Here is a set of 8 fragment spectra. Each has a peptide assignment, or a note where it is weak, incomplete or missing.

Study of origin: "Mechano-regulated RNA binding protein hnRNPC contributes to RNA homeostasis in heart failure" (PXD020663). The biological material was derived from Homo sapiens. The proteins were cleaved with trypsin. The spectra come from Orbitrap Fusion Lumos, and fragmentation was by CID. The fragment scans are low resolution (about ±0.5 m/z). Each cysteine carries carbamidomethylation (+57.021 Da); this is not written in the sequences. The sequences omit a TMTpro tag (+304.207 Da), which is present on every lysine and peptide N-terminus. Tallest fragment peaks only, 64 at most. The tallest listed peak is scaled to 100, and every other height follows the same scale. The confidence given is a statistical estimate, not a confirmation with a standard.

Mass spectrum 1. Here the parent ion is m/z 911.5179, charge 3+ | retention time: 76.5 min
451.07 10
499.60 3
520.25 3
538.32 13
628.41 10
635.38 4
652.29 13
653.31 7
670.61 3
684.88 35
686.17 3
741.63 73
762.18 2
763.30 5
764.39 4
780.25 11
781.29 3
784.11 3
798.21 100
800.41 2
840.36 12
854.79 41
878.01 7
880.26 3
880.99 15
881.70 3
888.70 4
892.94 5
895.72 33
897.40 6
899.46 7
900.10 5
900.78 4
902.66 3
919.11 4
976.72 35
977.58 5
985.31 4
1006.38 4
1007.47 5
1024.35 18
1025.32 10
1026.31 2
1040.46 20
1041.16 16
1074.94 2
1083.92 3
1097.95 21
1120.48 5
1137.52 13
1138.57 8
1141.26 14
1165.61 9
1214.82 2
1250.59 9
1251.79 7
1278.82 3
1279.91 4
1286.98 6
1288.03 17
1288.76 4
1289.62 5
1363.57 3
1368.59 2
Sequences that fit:
  KMEEEILLLEDQNSK selected as M+1	near certain
Formula: C101[13C]21H206N22[15N]6O38S
Calculated monoisotopic mass: 2730.5295 Da
Bond coverage: 10 of 14
Protein's organism: Homo sapiens
Fragment ions:
451.07 10 y1
499.60 3 ?
520.25 3 y2-H2O
538.32 13 y2
628.41 10 b5 2+
635.38 4 ?
652.29 13 y3
653.31 7 y3 isotope
670.61 3 ?
684.88 35 b6 2+
686.17 3 ?
741.63 73 b7 2+
762.18 2 ?
763.30 5 y4-NH3
764.39 4 ?
780.25 11 y4
781.29 3 y4 isotope
784.11 3 ?
798.21 100 b8 2+
800.41 2 ?
840.36 12 a2
854.79 41 b9 2+
878.01 7 ?
880.26 3 ?
880.99 15 ?
881.70 3 ?
888.70 4 ?
892.94 5 ?
895.72 33 y5
897.40 6 ?
899.46 7 ?
900.10 5 ?
900.78 4 ?
902.66 3 ?
919.11 4 b10 2+
976.72 35 b11 2+
977.58 5 ?
985.31 4 ?
1006.38 4 y6-H2O
1007.47 5 y6-NH3
1024.35 18 y6
1025.32 10 y6 isotope
1026.31 2 ?
1040.46 20 b12 2+
1041.16 16 ?
1074.94 2 ?
1083.92 3 ?
1097.95 21 b13 2+
1120.48 5 ?
1137.52 13 y7
1138.57 8 y7 isotope
1141.26 14 b14 2+
1165.61 9 ?
1214.82 2 ?
1250.59 9 y8
1251.79 7 ?
1278.82 3 ?
1279.91 4 ?
1286.98 6 ?
1288.03 17 ?
1288.76 4 ?
1289.62 5 ?
1363.57 3 y9
1368.59 2 b6

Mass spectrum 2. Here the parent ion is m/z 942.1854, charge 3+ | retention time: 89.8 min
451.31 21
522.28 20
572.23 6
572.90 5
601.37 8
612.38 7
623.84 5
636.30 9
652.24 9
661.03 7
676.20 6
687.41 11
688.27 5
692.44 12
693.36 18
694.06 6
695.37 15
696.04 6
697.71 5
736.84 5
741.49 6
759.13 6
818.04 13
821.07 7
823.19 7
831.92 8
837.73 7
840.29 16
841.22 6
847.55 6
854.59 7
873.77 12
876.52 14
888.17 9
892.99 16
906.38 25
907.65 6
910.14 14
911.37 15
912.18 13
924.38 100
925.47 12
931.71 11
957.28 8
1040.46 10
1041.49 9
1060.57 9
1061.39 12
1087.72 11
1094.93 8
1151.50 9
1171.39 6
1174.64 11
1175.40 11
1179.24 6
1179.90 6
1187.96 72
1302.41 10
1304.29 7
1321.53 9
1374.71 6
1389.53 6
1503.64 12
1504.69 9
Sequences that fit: not identified

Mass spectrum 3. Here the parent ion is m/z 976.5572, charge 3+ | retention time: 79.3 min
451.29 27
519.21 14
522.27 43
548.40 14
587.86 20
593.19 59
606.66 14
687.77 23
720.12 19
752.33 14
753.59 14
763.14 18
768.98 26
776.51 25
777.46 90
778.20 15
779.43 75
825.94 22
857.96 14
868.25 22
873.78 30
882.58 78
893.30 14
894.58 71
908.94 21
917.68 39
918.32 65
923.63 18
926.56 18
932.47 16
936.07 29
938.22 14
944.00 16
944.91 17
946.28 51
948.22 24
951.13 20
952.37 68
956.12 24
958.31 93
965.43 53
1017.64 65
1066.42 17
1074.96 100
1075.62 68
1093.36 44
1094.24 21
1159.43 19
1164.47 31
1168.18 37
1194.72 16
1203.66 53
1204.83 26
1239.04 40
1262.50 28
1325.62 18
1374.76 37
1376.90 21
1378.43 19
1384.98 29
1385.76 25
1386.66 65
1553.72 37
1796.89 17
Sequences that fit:
  VDKNFINNPLAQADWAAK	near certain
Formula: C115[13C]21H214N28[15N]6O36
Calculated monoisotopic mass: 2926.6487 Da
Precursor error: +0.4 ppm
Bond coverage: 15 of 17
Protein's organism: Homo sapiens
Fragment ions:
451.29 27 y1
519.21 14 b2
522.27 43 y2
548.40 14 ?
587.86 20 ?
593.19 59 y3
606.66 14 b5 2+
687.77 23 y10 2+
720.12 19 ?
752.33 14 ?
753.59 14 ?
763.14 18 ?
768.98 26 ?
776.51 25 ?
777.46 90 b8 2+
778.20 15 ?
779.43 75 y4
825.94 22 b9 2+
857.96 14 ?
868.25 22 ?
873.78 30 ?
882.58 78 b10 2+
893.30 14 ?
894.58 71 y5
908.94 21 b11-H2O 2+
917.68 39 ?
918.32 65 b11 2+
923.63 18 a3 or y14-NH3 2+
926.56 18 ?
932.47 16 y14 2+
936.07 29 ?
938.22 14 ?
944.00 16 ?
944.91 17 ?
946.28 51 ?
948.22 24 ?
951.13 20 ?
952.37 68 ?
956.12 24 ?
958.31 93 ?
965.43 53 y6
1017.64 65 b13 2+
1066.42 17 ?
1074.96 100 b14 2+
1075.62 68 ?
1093.36 44 y7
1094.24 21 y7 isotope
1159.43 19 ?
1164.47 31 y8
1168.18 37 b15 2+
1194.72 16 b16-H2O 2+ or b5-H2O
1203.66 53 b16 2+
1204.83 26 ?
1239.04 40 b17 2+
1262.50 28 y17 2+
1325.62 18 b6
1374.76 37 y10
1376.90 21 ?
1378.43 19 ?
1384.98 29 ?
1385.76 25 ?
1386.66 65 ?
1553.72 37 b8
1796.89 17 ?

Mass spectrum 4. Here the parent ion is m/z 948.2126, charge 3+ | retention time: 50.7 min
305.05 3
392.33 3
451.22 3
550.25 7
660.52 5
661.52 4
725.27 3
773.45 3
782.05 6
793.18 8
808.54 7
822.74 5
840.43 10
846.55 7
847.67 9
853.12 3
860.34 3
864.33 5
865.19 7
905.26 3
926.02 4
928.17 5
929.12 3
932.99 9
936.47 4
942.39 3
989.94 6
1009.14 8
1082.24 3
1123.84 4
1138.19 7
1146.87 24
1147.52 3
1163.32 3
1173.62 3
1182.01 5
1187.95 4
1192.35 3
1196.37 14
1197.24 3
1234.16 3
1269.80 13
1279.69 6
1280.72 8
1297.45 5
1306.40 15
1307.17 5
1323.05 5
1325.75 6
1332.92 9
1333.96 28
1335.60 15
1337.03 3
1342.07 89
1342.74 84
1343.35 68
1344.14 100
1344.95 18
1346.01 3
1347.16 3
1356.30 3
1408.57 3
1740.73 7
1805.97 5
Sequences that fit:
  AKQTLENERGELANEVK selected as M+1	near certain
Formula: C104[13C]21H212N28[15N]6O39
Calculated monoisotopic mass: 2840.6178 Da
Bond coverage: 11 of 16
Protein's organism: Homo sapiens
Fragment ions:
305.05 3 ?
392.33 3 ?
451.22 3 y1
550.25 7 y2
660.52 5 y9 2+
661.52 4 ?
725.27 3 ?
773.45 3 ?
782.05 6 y11 2+
793.18 8 y4
808.54 7 b2
822.74 5 ?
840.43 10 b9 2+
846.55 7 ?
847.67 9 ?
853.12 3 ?
860.34 3 ?
864.33 5 y5
865.19 7 ?
905.26 3 ?
926.02 4 ?
928.17 5 ?
929.12 3 ?
932.99 9 b11 2+
936.47 4 b3
942.39 3 ?
989.94 6 ?
1009.14 8 ?
1082.24 3 b14 2+
1123.84 4 ?
1138.19 7 ?
1146.87 24 b15 2+
1147.52 3 ?
1163.32 3 ?
1173.62 3 ?
1182.01 5 ?
1187.95 4 ?
1192.35 3 ?
1196.37 14 b16 2+
1197.24 3 ?
1234.16 3 ?
1269.80 13 ?
1279.69 6 b6
1280.72 8 ?
1297.45 5 ?
1306.40 15 ?
1307.17 5 ?
1323.05 5 ?
1325.75 6 ?
1332.92 9 ?
1333.96 28 ?
1335.60 15 ?
1337.03 3 ?
1342.07 89 ?
1342.74 84 ?
1343.35 68 ?
1344.14 100 ?
1344.95 18 ?
1346.01 3 ?
1347.16 3 ?
1356.30 3 ?
1408.57 3 ?
1740.73 7 ?
1805.97 5 ?

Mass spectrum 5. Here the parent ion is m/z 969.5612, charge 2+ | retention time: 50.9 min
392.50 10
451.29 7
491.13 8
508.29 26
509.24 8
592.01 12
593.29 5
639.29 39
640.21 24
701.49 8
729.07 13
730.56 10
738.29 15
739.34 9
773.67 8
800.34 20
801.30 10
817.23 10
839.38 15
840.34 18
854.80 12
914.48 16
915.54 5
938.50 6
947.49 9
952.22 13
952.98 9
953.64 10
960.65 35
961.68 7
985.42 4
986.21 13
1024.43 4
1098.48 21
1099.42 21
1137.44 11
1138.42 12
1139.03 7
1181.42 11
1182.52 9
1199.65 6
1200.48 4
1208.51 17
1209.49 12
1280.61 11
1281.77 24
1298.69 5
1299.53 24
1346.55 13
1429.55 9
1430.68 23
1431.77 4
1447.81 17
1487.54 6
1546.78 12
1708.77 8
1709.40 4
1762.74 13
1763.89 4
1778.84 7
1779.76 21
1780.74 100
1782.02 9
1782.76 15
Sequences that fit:
  SVTHANALTVMGK selected as M+1	near certain
Formula: C72[13C]14H147N19[15N]4O24S
Calculated monoisotopic mass: 1936.1061 Da
Bond coverage: 10 of 12
Protein's organism: Homo sapiens
Fragment ions:
392.50 10 ?
451.29 7 y1
491.13 8 ?
508.29 26 y2
509.24 8 y2 isotope
592.01 12 ?
593.29 5 ?
639.29 39 y3
640.21 24 ?
701.49 8 ?
729.07 13 b4
730.56 10 ?
738.29 15 y4
739.34 9 y4 isotope
773.67 8 y12 2+
800.34 20 b5
801.30 10 b5 isotope
817.23 10 ?
839.38 15 y5
840.34 18 ?
854.80 12 ?
914.48 16 b6
915.54 5 b6 isotope
938.50 6 ?
947.49 9 ?
952.22 13 y6
952.98 9 ?
953.64 10 ?
960.65 35 ?
961.68 7 ?
985.42 4 b7
986.21 13 ?
1024.43 4 ?
1098.48 21 b8
1099.42 21 ?
1137.44 11 y8
1138.42 12 ?
1139.03 7 ?
1181.42 11 b9-H2O
1182.52 9 ?
1199.65 6 b9
1200.48 4 b9 isotope
1208.51 17 y9
1209.49 12 y9 isotope
1280.61 11 b10-H2O
1281.77 24 ?
1298.69 5 b10
1299.53 24 ?
1346.55 13 ?
1429.55 9 b11
1430.68 23 ?
1431.77 4 ?
1447.81 17 ?
1487.54 6 ?
1546.78 12 ?
1708.77 8 ?
1709.40 4 ?
1762.74 13 ?
1763.89 4 ?
1778.84 7 ?
1779.76 21 ?
1780.74 100 ?
1782.02 9 ?
1782.76 15 ?

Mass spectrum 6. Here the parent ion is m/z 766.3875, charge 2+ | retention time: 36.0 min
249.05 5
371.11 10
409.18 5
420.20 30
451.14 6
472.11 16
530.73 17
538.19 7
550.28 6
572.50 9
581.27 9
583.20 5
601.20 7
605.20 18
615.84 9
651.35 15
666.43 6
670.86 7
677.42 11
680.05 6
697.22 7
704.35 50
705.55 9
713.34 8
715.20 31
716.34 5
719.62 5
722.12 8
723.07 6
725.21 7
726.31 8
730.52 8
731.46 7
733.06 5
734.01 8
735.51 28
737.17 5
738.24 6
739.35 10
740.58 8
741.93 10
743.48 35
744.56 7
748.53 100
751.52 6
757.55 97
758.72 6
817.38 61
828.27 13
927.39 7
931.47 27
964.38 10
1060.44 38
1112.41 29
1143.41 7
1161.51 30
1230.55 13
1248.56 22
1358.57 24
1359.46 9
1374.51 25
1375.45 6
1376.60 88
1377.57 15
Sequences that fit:
  DGQVINETSQH	near certain
Formula: C57[13C]7H103N17[15N]2O24
Calculated monoisotopic mass: 1530.7599 Da
Precursor error: +0.4 ppm
Bond coverage: 9 of 10
Protein's organism: Homo sapiens
Fragment ions:
249.05 5 ?
371.11 10 y3
409.18 5 ?
420.20 30 b1
451.14 6 ?
472.11 16 y4
530.73 17 ?
538.19 7 ?
550.28 6 ?
572.50 9 ?
581.27 9 ?
583.20 5 y5-H2O
601.20 7 y5
605.20 18 b3
615.84 9 ?
651.35 15 ?
666.43 6 ?
670.86 7 ?
677.42 11 ?
680.05 6 ?
697.22 7 y6-H2O
704.35 50 b4
705.55 9 b4 isotope
713.34 8 ?
715.20 31 y6
716.34 5 y6 isotope
719.62 5 ?
722.12 8 ?
723.07 6 ?
725.21 7 ?
726.31 8 ?
730.52 8 ?
731.46 7 ?
733.06 5 ?
734.01 8 ?
735.51 28 ?
737.17 5 ?
738.24 6 ?
739.35 10 ?
740.58 8 ?
741.93 10 ?
743.48 35 ?
744.56 7 ?
748.53 100 ?
751.52 6 ?
757.55 97 p-H2O 2+
758.72 6 ?
817.38 61 b5
828.27 13 y7
927.39 7 y8
931.47 27 b6
964.38 10 ?
1060.44 38 b7
1112.41 29 y10
1143.41 7 b8-H2O
1161.51 30 b8
1230.55 13 b9-H2O
1248.56 22 b9
1358.57 24 b10-H2O
1359.46 9 b10-H2O isotope
1374.51 25 ?
1375.45 6 ?
1376.60 88 b10
1377.57 15 b10 isotope

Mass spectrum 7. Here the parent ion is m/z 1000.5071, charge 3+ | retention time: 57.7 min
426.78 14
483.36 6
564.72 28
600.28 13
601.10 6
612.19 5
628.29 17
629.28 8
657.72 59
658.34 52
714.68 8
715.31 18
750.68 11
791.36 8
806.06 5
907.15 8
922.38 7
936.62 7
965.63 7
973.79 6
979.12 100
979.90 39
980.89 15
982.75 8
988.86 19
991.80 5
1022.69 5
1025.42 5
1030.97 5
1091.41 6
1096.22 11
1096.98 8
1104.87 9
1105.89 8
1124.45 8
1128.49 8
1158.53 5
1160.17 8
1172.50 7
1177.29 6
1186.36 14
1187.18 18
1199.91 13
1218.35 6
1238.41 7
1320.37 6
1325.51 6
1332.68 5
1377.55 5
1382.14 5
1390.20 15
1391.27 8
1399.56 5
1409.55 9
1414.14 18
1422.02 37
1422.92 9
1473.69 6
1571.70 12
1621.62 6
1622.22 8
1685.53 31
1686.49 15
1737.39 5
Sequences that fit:
  KDLYAN[Deamidated]NVM[Oxidation]SGGTTMYPGIADR	toss-up
  KDLYANN[Deamidated]VM[Oxidation]SGGTTMYPGIADR	long shot
Same sequence; the site is what is uncertain.
Protein's organism: Homo sapiens
Fragment ions for the first candidate:
426.78 14 b2 2+
483.36 6 b3 2+
564.72 28 b4 2+
600.28 13 b5 2+
601.10 6 ?
612.19 5 ?
628.29 17 y6
629.28 8 y6 isotope
657.72 59 b6 2+
658.34 52 ?
714.68 8 ?
715.31 18 b7 2+
750.68 11 ?
791.36 8 y7
806.06 5 ?
907.15 8 ?
922.38 7 y8
936.62 7 y18 2+
965.63 7 b3
973.79 6 ?
979.12 100 ?
979.90 39 ?
980.89 15 ?
982.75 8 ?
988.86 19 b13 2+
991.80 5 ?
1022.69 5 ?
1025.42 5 ?
1030.97 5 ?
1091.41 6 ?
1096.22 11 b15-H2O 2+
1096.98 8 ?
1104.87 9 b15 2+
1105.89 8 ?
1124.45 8 y10
1128.49 8 b4
1158.53 5 ?
1160.17 8 ?
1172.50 7 ?
1177.29 6 ?
1186.36 14 b16 2+
1187.18 18 ?
1199.91 13 b5
1218.35 6 ?
1238.41 7 y12
1320.37 6 b19 2+
1325.51 6 y13
1332.68 5 ?
1377.55 5 ?
1382.14 5 ?
1390.20 15 ?
1391.27 8 ?
1399.56 5 ?
1409.55 9 ?
1414.14 18 ?
1422.02 37 ?
1422.92 9 ?
1473.69 6 ?
1571.70 12 y15
1621.62 6 ?
1622.22 8 ?
1685.53 31 y16
1686.49 15 y16 isotope
1737.39 5 ?

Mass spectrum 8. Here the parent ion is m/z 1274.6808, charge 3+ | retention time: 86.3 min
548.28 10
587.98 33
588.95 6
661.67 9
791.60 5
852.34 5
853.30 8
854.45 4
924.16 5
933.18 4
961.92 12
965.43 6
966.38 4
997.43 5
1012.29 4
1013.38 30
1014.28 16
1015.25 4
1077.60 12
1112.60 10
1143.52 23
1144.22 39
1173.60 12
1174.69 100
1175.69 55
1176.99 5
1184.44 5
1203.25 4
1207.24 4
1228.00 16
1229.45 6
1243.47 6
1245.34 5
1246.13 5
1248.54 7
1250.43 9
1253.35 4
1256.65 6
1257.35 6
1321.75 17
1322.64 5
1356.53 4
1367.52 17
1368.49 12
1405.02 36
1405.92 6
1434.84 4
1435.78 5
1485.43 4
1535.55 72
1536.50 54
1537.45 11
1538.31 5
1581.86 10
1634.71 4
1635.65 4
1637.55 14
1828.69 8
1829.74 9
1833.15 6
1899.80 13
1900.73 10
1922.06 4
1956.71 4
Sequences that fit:
  CCVECPPCPAPPVAGPSVFLFPPKPK selected as M+1	near certain
Formula: C156[13C]21H277N35[15N]6O43S4
Calculated monoisotopic mass: 3820.0158 Da
Bond coverage: 13 of 25
Protein's organism: Homo sapiens
Fragment ions:
548.28 10 y2
587.98 33 y5 2+
588.95 6 ?
661.67 9 y6 2+
791.60 5 y8 2+
852.34 5 ?
853.30 8 b4
854.45 4 b4 isotope
924.16 5 ?
933.18 4 y11 2+
961.92 12 y12 2+
965.43 6 ?
966.38 4 ?
997.43 5 ?
1012.29 4 ?
1013.38 30 b5
1014.28 16 b5 isotope
1015.25 4 ?
1077.60 12 y4
1112.60 10 ?
1143.52 23 y16 2+
1144.22 39 ?
1173.60 12 ?
1174.69 100 y5
1175.69 55 y5 isotope
1176.99 5 ?
1184.44 5 ?
1203.25 4 ?
1207.24 4 ?
1228.00 16 y18 2+
1229.45 6 ?
1243.47 6 ?
1245.34 5 ?
1246.13 5 ?
1248.54 7 ?
1250.43 9 b20 2+
1253.35 4 ?
1256.65 6 ?
1257.35 6 ?
1321.75 17 y6
1322.64 5 y6 isotope
1356.53 4 ?
1367.52 17 b8
1368.49 12 b8 isotope
1405.02 36 y21 2+
1405.92 6 ?
1434.84 4 y7
1435.78 5 ?
1485.43 4 ?
1535.55 72 b10
1536.50 54 b10 isotope
1537.45 11 ?
1538.31 5 ?
1581.86 10 y8
1634.71 4 ?
1635.65 4 ?
1637.55 14 b24 2+
1828.69 8 b13
1829.74 9 b13 isotope
1833.15 6 ?
1899.80 13 b14
1900.73 10 b14 isotope
1922.06 4 y12
1956.71 4 b15